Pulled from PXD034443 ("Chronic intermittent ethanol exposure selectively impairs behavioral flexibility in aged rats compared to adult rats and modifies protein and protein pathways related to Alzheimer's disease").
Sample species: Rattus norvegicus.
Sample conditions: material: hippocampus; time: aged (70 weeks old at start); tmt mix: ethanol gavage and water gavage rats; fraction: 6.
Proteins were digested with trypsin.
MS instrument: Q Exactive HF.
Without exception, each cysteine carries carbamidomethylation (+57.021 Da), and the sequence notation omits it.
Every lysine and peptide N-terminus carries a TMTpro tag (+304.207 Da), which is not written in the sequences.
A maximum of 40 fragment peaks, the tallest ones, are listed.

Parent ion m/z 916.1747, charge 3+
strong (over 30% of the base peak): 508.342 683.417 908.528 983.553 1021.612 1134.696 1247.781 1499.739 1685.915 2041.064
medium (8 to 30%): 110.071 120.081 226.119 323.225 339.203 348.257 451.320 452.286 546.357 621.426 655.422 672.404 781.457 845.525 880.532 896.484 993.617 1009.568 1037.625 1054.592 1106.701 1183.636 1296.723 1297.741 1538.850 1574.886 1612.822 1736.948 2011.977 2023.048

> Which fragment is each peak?
451.320,y1
508.342,y2
621.426,y3
781.457,y4
896.484,y5
1009.568,y6
1499.739,y10
1612.822,y11
546.357,b2
683.417,b3
908.528,b5
1021.612,b6
1134.696,b7
1247.781,b8
1574.886,b11
655.422,a3
880.532,a5
993.617,a6
1106.701,a7
226.119,int PQ
339.203,int PQL
452.286,int PQLL
110.071,immonium H

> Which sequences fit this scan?
1. QLHPQLLLPDDYLDCLGK (secure, 99%)
Further peaks fit a co-eluting peptide: NEGKPYPGSFPGSNPILLEAPVDSSPLIR, charge 4, m/z 915.75; its peaks: y6 672.404, y9 983.553, b4 1037.625, y10 1054.592, y11 1183.636, y12 1296.723, b6 1297.741, b9 1538.850, b10 1685.915, b14 2041.064